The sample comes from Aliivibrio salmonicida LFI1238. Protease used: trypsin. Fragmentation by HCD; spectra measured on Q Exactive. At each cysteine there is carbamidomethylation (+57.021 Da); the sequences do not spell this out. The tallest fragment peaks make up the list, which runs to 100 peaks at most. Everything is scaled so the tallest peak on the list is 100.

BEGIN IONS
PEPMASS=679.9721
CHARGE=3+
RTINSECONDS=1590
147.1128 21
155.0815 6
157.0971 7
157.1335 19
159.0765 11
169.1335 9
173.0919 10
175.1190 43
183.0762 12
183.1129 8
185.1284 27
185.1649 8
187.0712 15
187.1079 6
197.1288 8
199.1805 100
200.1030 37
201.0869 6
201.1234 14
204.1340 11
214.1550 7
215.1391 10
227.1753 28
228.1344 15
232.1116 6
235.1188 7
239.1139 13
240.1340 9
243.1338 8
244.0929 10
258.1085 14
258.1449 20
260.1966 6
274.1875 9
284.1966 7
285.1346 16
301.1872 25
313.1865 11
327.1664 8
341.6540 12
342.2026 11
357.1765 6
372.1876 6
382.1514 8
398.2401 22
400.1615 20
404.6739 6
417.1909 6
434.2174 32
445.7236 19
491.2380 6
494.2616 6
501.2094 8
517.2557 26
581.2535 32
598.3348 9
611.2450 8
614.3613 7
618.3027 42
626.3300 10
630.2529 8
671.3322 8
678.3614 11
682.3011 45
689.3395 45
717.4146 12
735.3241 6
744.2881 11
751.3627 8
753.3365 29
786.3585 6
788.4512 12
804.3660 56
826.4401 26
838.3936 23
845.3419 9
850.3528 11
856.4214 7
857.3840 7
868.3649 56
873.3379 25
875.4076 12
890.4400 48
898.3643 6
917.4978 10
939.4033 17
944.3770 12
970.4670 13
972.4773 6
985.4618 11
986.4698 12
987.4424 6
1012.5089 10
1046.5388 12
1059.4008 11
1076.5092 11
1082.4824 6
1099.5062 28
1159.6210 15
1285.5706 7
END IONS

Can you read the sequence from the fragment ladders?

The precursor appears at m/z 679.9721 with charge 3+; its neutral mass is 2036.894 Da.

y ions in order from the C-terminus, measured from water plus a proton (19.018):
y1 175.1190: +156.1012 = R
y2 274.1875: +99.0685 = V
y3 434.2174: +160.0299 = C(+57.02)
y4 581.2535: +147.0361 = M(+15.99)
y5 682.3011: +101.0476 = T
y6 753.3365: +71.0354 = A
y7 868.3649: +115.0284 = D
y8 939.4033: +71.0384 = A
Between the last y ion and the whole peptide (MH+): 1098.50 = an unread stretch

b ladder (N-terminus first), start = proton (1.007):
b2 227.1753: +226.1680 = tentatively L/I + L/I
b3 342.2026: +115.0273 = D
b5 626.3300: +284.1274 = perhaps F + H (order unknown)
b7 856.4214: +230.0914 = perhaps E + T, or M + V (order unknown)
b8 970.4670: +114.0456 = N
b9 1099.5062: +129.0392 = E
b? 1285.5706: +186.0644 = perhaps W, or A + D, or E + G (order unknown)

Result: {226.1680}D{284.1274}{230.0914}NEADATM[Oxidation]CVR, incomplete where a mass is shown.

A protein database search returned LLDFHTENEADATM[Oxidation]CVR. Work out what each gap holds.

Gap 226.1680 -> LL (226.168)
Gap 284.1274 -> FH (284.127)
Gap 230.0914 -> TE (230.090)
Calculated mass 2036.893 Da; observed 2036.894 Da.

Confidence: high, 99%
Fragment assignments:
175.1190: y1
274.1875: y2
434.2174: y3
581.2535: y4
682.3011: y5
341.6540: y5^2
753.3365: y6
868.3649: y7
939.4033: y8
227.1753: b2
342.2026: b3
626.3300: b5
856.4214: b7
970.4670: b8
1099.5062: b9
1285.5706: b11
417.1909: y3-17
517.2557: y4-64
618.3027: y5-64
689.3395: y6-64
735.3241: y6-18
804.3660: y7-64
850.3528: y7-18
875.4076: y8-64
1082.4824: b9-17
199.1805: a2
598.3348: a5
258.1085: internal-ADA
400.1615: internal-DFH
501.2094: internal-DFHT
Probably co-isolated: ALVGEPDGSIM[Oxidation]VR/2 at m/z 680.35, with b2 185.1284, b3 284.1966, y6 678.3614, y8 890.4400, y10 1076.5092